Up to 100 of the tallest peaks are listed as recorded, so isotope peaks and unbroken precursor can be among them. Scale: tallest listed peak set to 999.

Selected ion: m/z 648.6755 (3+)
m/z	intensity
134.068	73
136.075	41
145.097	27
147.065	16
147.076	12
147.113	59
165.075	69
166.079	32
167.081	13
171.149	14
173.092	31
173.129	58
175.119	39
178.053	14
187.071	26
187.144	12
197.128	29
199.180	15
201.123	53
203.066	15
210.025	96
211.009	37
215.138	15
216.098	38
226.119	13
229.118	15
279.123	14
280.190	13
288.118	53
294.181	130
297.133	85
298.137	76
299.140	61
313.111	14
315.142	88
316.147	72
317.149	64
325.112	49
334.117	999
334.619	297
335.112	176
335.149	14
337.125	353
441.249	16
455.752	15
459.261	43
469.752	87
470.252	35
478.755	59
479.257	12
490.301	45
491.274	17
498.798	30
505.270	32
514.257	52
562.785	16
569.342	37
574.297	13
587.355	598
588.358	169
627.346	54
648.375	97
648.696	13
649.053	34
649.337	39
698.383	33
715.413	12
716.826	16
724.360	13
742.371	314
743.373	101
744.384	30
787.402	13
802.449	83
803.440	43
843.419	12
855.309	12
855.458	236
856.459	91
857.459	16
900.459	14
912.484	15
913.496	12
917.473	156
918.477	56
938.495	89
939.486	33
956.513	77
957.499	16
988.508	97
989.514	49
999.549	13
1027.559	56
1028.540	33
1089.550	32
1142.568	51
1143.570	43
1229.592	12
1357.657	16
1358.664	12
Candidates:
#1 ERLDLDLTADSQPPVFK [99%]
Modified residues: none | Precursor mass error: +2.4 ppm | Matched intensity: 48% | Backbone bonds with an ion: 13 of 16 | Protein: Transcription intermediary factor 1-beta (TRIM28, Q13263) | Observed mass: 1943.005 Da | Stretches of unproven order: E1-D4
Identified fragments: 145.097 int. TA-CO, 147.113 y1, 173.092 int. TA, 187.071 int. AD, 187.144 int. LT-CO, 197.128 y3 2+, 201.123 int. LD-CO, 203.066 int. DS, 215.138 int. LT, 216.098 int. SQ, 226.119 int. QP, 229.118 int. LD, 288.118 int. TAD, 294.181 y2, 441.249 int. PPVF, 469.752 b8-H2O 2+, 470.252 b8-H2O 2+ iso1, 478.755 b8 2+, 479.257 b8 2+ iso1, 490.301 y4, 505.270 b9-H2O 2+, 514.257 b4, 562.785 b10-H2O 2+, 587.355 y5, 588.358 y5 iso1, 627.346 b5, 698.383 y6-NH3, 715.413 y6, 724.360 b6-H2O, 742.371 b6, 743.373 b6 iso1, 802.449 y7, 855.458 b7, 856.459 b7 iso1, 857.459 b7 iso2, 917.473 y8, 918.477 y8 iso1, 938.495 b8-H2O, 939.486 b8-NH3, 956.513 b8, 988.508 y9, 989.514 y9 iso1, 1089.550 y10, 1142.568 b10, 1143.570 b10 iso1, 1229.592 b11, 1357.657 b12, 1358.664 b12 iso1

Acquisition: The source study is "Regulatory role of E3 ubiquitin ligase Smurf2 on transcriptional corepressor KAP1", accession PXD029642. The sample comes from Homo sapiens. Conditions of this sample: strain: HEK293T; material: cells; genotype: FLAG-KAP1 overexpression. Enzyme used for proteolysis: trypsin. Mass spectrometer: Q Exactive. Fragmentation method: HCD.